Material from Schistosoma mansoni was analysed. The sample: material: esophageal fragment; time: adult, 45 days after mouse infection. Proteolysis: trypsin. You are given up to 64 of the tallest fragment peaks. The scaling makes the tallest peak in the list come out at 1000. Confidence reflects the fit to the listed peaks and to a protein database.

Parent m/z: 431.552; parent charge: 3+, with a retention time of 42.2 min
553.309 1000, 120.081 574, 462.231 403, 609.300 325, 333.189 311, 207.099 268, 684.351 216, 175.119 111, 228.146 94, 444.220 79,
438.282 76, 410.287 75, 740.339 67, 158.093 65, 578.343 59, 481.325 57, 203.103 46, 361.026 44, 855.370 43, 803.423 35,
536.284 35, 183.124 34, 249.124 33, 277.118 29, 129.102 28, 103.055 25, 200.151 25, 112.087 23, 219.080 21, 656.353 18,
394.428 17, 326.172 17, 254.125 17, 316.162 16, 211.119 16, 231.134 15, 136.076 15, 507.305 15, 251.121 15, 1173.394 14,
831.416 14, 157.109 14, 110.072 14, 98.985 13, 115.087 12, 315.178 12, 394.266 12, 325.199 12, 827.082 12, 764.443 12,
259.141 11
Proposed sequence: RAPIDMFEGTR
How sure: high, 99%
Other candidates: none close
Modifications: none
Formula: C55H89N17O17S
Share of listed intensity explained: 83%
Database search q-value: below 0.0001
Measured neutral mass: 1291.634 Da
Fragment annotation:
| m/z | ion |
|---|---|
| 112.087 | imm R-NH3 |
| 120.081 | imm F |
| 157.109 | y1-H2O |
| 158.093 | y1-NH3 |
| 175.119 | y1 |
| 200.151 | a2 |
| 211.119 | b2-NH3 |
| 228.146 | b2 |
| 249.124 | internal FE-CO |
| 259.141 | y2-NH3 |
| 277.118 | internal FE |
| 315.178 | y3-H2O |
| 316.162 | y3-NH3 |
| 325.199 | b3 |
| 326.172 | internal PID |
| 333.189 | y3 |
| 410.287 | a4 |
| 438.282 | b4 |
| 444.220 | y4-H2O |
| 462.231 | y4 |
| 536.284 | b5-NH3 |
| 553.309 | b5 |
| 609.300 | y5 |
| 656.353 | a6 |
| 684.351 | b6 |
| 740.339 | y6 |
| 803.423 | a7 |
| 831.416 | b7 |
| 855.370 | y7 |